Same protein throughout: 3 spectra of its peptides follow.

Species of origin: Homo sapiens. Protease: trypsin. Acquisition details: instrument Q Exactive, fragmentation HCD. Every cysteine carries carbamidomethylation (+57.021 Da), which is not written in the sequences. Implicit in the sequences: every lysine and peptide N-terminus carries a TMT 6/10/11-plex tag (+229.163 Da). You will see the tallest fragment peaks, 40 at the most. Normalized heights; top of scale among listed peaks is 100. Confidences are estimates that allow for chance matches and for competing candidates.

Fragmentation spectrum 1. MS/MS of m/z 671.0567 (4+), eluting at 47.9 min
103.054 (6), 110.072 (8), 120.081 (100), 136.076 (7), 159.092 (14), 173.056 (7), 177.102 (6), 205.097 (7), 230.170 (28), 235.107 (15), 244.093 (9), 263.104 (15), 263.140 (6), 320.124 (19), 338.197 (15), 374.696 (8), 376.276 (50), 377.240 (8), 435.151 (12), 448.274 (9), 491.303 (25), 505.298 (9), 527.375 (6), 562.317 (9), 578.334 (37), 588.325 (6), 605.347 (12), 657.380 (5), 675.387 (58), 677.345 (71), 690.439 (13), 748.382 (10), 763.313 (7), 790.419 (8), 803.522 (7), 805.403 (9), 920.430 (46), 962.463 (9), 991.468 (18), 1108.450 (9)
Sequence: FAGGDAGDAFDGFDFGDDPSDK
Estimated probability: 99%
Close rivals: n/a
Ions assigned:
| m/z | ion |
|---|---|
| 120.08 | imm. F |
| 677.35 | b5+ |
| 675.39 | y4+ |
| 376.28 | y1+ |
| 920.43 | b8+ |
| 578.33 | y3+ |
| 230.17 | tag ion |
| 491.30 | y2+ |
| 320.12 | int(FDG) |
| 991.47 | b9+ |
| 235.11 | int(FD-CO) |
| 263.10 | int(FD) |
| 338.20 | y4++ |
| 435.15 | int(DGFD) |
| 748.38 | b6+ |
| 448.27 | b2+ |
| 562.32 | b4+ |
| 244.09 | int(GDA) |
| 805.40 | b7+ |
| 962.46 | y7+ |
| 505.30 | b3+ |
| 790.42 | y5+ |
| 377.24 | b1+ |
| 173.06 | int(GD) |
| 205.10 | int(GF) |
| 177.10 | int(GF-CO) |
| 657.38 | y4-H2O+ |

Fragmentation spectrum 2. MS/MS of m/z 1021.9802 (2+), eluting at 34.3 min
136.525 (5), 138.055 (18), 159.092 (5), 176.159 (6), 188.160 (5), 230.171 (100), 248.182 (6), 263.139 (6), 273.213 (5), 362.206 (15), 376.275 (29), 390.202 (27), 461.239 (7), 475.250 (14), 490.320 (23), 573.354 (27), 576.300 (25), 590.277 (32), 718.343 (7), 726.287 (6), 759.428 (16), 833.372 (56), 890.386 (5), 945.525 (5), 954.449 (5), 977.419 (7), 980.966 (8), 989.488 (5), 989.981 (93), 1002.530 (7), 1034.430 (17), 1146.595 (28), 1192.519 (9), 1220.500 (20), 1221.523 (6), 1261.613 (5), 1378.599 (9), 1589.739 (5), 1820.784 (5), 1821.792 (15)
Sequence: CAEQDGSGWWM(ox)NK
Estimated probability: 95%
Close rivals: n/a
Ions assigned:
| m/z | ion |
|---|---|
| 230.17 | tag ion |
| 989.98 | parent-CH4SO++ |
| 833.37 | b5+ |
| 590.28 | b3+ |
| 376.28 | y1+ |
| 1146.60 | y8-CH4SO+ |
| 390.20 | b1+ |
| 573.35 | y3-CH4SO+ |
| 490.32 | y2+ |
| 1220.50 | b9+ |
| 1034.43 | b8+ |
| 362.21 | a1+ |
| 1192.52 | a9+ |
| 461.24 | b2+ |
| 977.42 | b7+ |
| 718.34 | b4+ |
| 1002.53 | y6-CH4SO+ |
| 890.39 | b6+ |
| 159.09 | imm. W |
| 1261.61 | y9-CH4SO+ |

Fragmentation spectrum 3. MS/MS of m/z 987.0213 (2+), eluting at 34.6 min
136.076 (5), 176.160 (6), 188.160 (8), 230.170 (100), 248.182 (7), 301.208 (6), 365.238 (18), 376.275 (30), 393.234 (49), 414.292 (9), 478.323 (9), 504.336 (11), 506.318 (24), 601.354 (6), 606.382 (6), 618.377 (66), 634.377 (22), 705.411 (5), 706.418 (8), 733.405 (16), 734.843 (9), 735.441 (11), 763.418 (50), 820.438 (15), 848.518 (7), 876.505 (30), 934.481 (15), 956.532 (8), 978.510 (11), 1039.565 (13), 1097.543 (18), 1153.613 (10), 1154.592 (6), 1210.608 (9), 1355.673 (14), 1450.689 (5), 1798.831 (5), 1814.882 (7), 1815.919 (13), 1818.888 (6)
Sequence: YLQEIYNSN(deam)NQK
Estimated probability: 99%
Close rivals: n/a
Ions assigned:
| m/z | ion |
|---|---|
| 230.17 | tag ion |
| 618.38 | y3+ |
| 763.42 | b4+ |
| 393.23 | b1+ |
| 876.51 | b5+ |
| 376.28 | y1+ |
| 506.32 | b2+ |
| 634.38 | b3+ |
| 1097.54 | y7+ |
| 365.24 | a1+ |
| 733.41 | y4+ |
| 820.44 | y5+ |
| 934.48 | y6+ |
| 1355.67 | b9+ |
| 1039.57 | b6+ |
| 978.51 | parent-NH3++ |
| 504.34 | y2+ |
| 1153.61 | b7+ |
| 478.32 | a2+ |
| 601.35 | y3-NH3+ |
| 606.38 | a3+ |
| 136.08 | imm. Y |

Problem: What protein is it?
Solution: Fibrinogen gamma chain (FGG, P02679).

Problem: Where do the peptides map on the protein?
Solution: YLQEIYNSNNQK (135-146), FAGGDAGDAFDGFDFGDDPSDK (307-328), CAEQDGSGWWMNK (352-364).

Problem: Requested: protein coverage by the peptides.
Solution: They cover 10% of the protein, 47 of its 453 residues.